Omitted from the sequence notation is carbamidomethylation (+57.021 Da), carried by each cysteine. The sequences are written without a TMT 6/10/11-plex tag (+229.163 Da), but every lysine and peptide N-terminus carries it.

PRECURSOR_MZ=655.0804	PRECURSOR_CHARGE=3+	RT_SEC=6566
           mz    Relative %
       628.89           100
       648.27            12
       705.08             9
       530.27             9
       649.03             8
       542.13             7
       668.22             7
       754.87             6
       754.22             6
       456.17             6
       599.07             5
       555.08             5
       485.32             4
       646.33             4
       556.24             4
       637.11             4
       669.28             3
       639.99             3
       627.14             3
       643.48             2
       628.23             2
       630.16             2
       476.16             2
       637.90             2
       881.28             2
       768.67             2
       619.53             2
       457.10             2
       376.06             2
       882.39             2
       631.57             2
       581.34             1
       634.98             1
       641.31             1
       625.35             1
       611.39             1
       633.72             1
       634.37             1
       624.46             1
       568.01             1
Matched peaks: y_4 456.17 | y_5 +V 555.08 | y_6 +I 668.22 | b_10²⁺ 648.27 | b_11²⁺ +I 705.08 | y_6+i 669.28
Candidates, best first:
1) LNLANTLINVIVPLAR - 90%
Modified residues: only the fixed ones
Monoisotopic mass: 1962.2193 Da
Intensity explained: 18%
Precursor neutral mass: 1962.219 Da
Order taken from the database: L1-V10, P13-R16

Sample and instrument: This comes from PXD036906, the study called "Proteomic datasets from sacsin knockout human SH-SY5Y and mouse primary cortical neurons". The origin of the sample is Mus musculus. Proteins were digested with trypsin. Fragmented using CID. Fragments were measured at unit resolution, so match them within 0.5 m/z.